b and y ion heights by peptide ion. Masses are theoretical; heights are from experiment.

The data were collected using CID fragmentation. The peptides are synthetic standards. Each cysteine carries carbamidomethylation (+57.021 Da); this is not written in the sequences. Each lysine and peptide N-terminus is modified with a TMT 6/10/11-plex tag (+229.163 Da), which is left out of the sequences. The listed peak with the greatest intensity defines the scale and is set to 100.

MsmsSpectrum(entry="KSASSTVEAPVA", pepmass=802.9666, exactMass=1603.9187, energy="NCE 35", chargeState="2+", mz=[286.176, 357.213, 510.808, 560.342, 585.324, 587.428, 624.864, 660.382, 674.460, 686.372, 708.909, 745.497, 758.443, 773.404, 832.529, 919.561, 1020.609, 1119.677, 1248.720, 1319.757], intensity=[6, 4, 5, 8, 1, 5, 73, 98, 4, 4, 21, 6, 100, 7, 2, 2, 2, 4, 18, 18], label=["y3", "y4", "b6++", "b7++", "y6", "b1", "b8++", "b9++", "b2", "y7", "b10++", "b3", "b11++", "y8", "b4", "b5", "b6", "b7", "b8", "b9"])

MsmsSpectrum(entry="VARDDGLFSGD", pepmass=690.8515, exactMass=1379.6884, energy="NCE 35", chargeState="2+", mz=[278.098, 329.239, 393.719, 400.276, 422.230, 425.167, 478.772, 491.217, 538.251, 552.306, 556.377, 595.272, 595.822, 624.333, 671.404, 710.299, 786.431, 825.326, 843.452, 956.536, 981.427, 1052.464, 1103.605, 1190.637], intensity=[4, 8, 100, 6, 9, 8, 19, 1, 34, 47, 5, 7, 42, 48, 23, 4, 47, 2, 5, 22, 3, 19, 18, 2], label=["y3", "b1", "b5++", "b2", "b6++", "y4", "b7++", "y9++", "y5", "b8++", "b3", "y6", "b9++", "b10++", "b4", "y7", "b5", "y8", "b6", "b7", "y9", "y10", "b8", "b9"])

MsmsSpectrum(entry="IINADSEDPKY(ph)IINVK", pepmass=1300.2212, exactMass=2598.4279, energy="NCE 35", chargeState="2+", mz=[376.276, 456.338, 475.344, 570.381, 589.387, 641.418, 702.471, 756.445, 814.465, 815.555, 843.477, 878.986, 892.947, 922.502, 949.489, 972.520, 1006.031, 1015.534, 1058.585, 1063.053, 1072.556, 1087.547, 1112.587, 1129.098, 1184.600, 1415.843, 1512.896, 1541.858, 1627.922, 1756.965, 1784.887, 1843.997, 1897.971, 1959.024], intensity=[4, 5, 2, 5, 6, 4, 4, 43, 2, 4, 3, 1, 2, 5, 2, 13, 2, 3, 4, 4, 10, 100, 7, 8, 3, 23, 57, 3, 4, 1, 1, 16, 2, 2], label=["y1", "b2", "y2", "b3", "y3", "b4", "y4", "b5", "y9++", "y5", "b6", "y10++", "b11++", "y11++", "b12++", "b7", "b13++", "y13++", "y6", "b14++", "y14++", "b8", "b15++", "y15++", "b9", "y7", "y8", "b10", "y9", "y10", "b11", "y11", "b12", "y12"])

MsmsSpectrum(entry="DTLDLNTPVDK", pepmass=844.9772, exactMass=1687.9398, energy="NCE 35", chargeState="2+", mz=[345.197, 376.276, 446.245, 491.303, 559.329, 590.371, 672.882, 674.356, 687.424, 787.440, 788.472, 901.483, 902.514, 1002.531, 1015.599, 1130.625, 1198.652, 1243.710, 1313.679, 1344.757], intensity=[14, 59, 7, 10, 12, 2, 5, 100, 54, 21, 24, 24, 29, 29, 60, 14, 7, 5, 41, 8], label=["b1", "y1", "b2", "y2", "b3", "y3", "y10++", "b4", "y4", "b5", "y5", "b6", "y6", "b7", "y7", "y8", "b9", "y9", "b10", "y10"])

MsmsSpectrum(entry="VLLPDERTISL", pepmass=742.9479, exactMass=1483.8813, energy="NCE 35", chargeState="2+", mz=[329.239, 442.323, 526.819, 555.407, 577.343, 589.367, 633.885, 677.401, 718.409, 767.486, 833.436, 896.529, 930.489, 1043.573, 1156.657], intensity=[12, 20, 5, 33, 3, 7, 6, 7, 100, 81, 1, 5, 24, 10, 16], label=["b1", "b2", "b7++", "b3", "b8++", "y5", "b9++", "b10++", "y6", "b5", "y7", "b6", "y8", "y9", "y10"])

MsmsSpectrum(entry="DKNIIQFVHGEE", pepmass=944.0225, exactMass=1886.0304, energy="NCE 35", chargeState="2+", mz=[345.197, 471.183, 570.252, 585.866, 659.400, 702.455, 708.934, 717.320, 771.927, 777.464, 805.975, 816.498, 845.379, 870.496, 929.582, 958.463, 1042.666, 1071.547, 1170.725, 1185.590, 1317.793, 1416.861, 1542.848], intensity=[21, 34, 8, 37, 68, 7, 100, 12, 26, 54, 36, 7, 11, 95, 15, 4, 27, 1, 24, 2, 27, 62, 6], label=["b1", "y4", "y5", "b6++", "b7++", "b2", "b8++", "y6", "y11++", "b9++", "b10++", "b3", "y7", "b11++", "b4", "y8", "b5", "y9", "b6", "y10", "b7", "b8", "y11"])

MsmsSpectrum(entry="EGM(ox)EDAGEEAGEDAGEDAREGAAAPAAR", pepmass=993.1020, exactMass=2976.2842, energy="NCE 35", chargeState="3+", mz=[520.783, 578.297, 684.379, 706.847, 764.361, 807.339, 813.421, 892.912, 957.433, 1050.465, 1085.983, 1147.464, 1193.483, 1282.530, 1310.047, 1402.094, 1412.688, 1565.611, 1937.739], intensity=[71, 5, 10, 100, 10, 19, 5, 19, 10, 5, 43, 5, 5, 10, 10, 10, 5, 19, 10], label=["y11++", "y12++", "y8", "y15++", "y16++", "b5", "y9", "y19++", "y20++", "y22++", "y23++", "b20++", "b9", "b24++", "y27++", "b27++", "y15", "b13", "b17"])

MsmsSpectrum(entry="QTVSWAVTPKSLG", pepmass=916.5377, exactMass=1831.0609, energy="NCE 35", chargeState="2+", mz=[358.229, 459.276, 501.313, 558.345, 594.353, 633.413, 637.869, 645.377, 687.403, 730.466, 737.927, 778.964, 822.480, 831.456, 879.022, 902.493, 930.582, 1001.562, 1102.609, 1187.699, 1199.662, 1274.731, 1373.799, 1474.847], intensity=[18, 22, 5, 34, 1, 4, 2, 29, 2, 100, 3, 35, 52, 79, 52, 28, 21, 75, 39, 20, 3, 34, 8, 9], label=["b1", "b2", "y8++", "b3", "y9++", "y4", "y10++", "b4", "y11++", "y5", "y12++", "b10++", "b11++", "b5", "b12++", "b6", "y7", "b7", "b8", "y9", "b9", "y10", "y11", "y12"])

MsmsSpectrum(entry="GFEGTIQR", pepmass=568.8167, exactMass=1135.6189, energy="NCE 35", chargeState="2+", mz=[175.119, 259.158, 287.192, 303.178, 352.190, 416.262, 425.725, 434.260, 517.309, 563.303, 574.331, 620.324, 703.373, 721.372, 834.456, 850.442, 962.514], intensity=[37, 3, 17, 5, 6, 10, 1, 25, 5, 50, 46, 15, 45, 88, 78, 15, 100], label=["y1", "y4++", "b1", "y2", "y6++", "y3", "y7++", "b2", "y4", "b3", "y5", "b4", "y6", "b5", "b6", "y7", "b7"])

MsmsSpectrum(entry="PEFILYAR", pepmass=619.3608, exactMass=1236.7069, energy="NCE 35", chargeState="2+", mz=[175.119, 246.156, 318.197, 409.219, 456.266, 522.303, 603.334, 635.388, 716.418, 782.456, 829.502, 911.499, 992.565, 1063.603], intensity=[8, 3, 4, 10, 50, 17, 31, 13, 56, 61, 100, 10, 49, 58], label=["y1", "y2", "y5++", "y3", "b2", "y4", "b3", "y5", "b4", "y6", "b5", "y7", "b6", "b7"])